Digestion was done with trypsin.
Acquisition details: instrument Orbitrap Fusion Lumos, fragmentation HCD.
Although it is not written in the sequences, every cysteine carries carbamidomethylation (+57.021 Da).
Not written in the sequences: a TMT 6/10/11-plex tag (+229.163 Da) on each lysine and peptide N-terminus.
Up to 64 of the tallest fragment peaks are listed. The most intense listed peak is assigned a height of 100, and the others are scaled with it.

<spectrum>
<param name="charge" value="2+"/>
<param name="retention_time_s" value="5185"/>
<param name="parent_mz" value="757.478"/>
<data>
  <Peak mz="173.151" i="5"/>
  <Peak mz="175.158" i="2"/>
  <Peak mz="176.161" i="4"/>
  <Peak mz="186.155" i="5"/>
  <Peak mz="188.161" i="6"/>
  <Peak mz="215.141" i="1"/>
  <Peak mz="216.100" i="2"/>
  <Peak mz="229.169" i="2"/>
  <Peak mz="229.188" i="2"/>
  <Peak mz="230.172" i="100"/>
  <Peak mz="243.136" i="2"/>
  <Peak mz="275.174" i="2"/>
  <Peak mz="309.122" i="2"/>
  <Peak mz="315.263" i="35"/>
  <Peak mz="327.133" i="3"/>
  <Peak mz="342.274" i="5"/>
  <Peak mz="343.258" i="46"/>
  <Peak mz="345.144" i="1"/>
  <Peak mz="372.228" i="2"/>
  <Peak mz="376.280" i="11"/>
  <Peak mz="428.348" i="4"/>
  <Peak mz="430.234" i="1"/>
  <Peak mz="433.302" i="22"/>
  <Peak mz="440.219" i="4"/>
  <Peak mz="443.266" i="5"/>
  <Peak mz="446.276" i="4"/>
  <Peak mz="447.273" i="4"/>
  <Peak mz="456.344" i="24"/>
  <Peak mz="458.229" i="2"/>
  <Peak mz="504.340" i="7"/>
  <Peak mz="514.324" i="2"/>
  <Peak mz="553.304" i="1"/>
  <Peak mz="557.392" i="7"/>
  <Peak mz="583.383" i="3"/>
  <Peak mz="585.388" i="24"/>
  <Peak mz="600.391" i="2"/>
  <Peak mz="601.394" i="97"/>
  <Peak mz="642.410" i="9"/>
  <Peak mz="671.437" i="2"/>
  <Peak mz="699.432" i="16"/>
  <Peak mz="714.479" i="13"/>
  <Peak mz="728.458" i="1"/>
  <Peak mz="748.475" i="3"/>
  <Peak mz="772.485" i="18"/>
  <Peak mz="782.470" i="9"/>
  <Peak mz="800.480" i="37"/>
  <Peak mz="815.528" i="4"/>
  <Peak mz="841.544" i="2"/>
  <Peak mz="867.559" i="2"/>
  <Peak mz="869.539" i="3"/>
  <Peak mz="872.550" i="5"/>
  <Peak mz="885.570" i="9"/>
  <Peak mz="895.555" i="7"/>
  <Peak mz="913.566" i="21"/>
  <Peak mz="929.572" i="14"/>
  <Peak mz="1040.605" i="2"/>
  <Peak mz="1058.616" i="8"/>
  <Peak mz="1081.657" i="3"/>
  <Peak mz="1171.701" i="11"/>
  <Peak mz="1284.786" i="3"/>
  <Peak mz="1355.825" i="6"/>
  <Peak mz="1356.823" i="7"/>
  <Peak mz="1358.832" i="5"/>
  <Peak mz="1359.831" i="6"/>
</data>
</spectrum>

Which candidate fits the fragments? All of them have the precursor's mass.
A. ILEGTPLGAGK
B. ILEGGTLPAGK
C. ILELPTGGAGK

Answer: B
Matched b and y ions stand at 12 for A, 18 for B and 10 for C.

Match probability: 99%
Annotation: internal-TL 215.141 | internal-GGT 216.100 | tag ion 230.172 | internal-LE 243.136 | a1 315.263 | b1 343.258 | internal-EGGT 345.144 | y1 376.280 | a2 428.348 | y2 433.302 | b2 456.344 | y3 504.340 | a3 557.392 | y4-H2O 583.383 | b3 585.388 | y4 601.394 | b4 642.410 | a5 671.437 | b5 699.432 | y5 714.479 | prec-H2O^2+ 748.475 | a6 772.485 | b6-H2O 782.470 | b6 800.480 | y6 815.528 | y7 872.550 | a7 885.570 | b7-H2O 895.555 | b7 913.566 | y8 929.572 | y9-H2O 1040.605 | y9 1058.616 | b9 1081.657 | y10 1171.701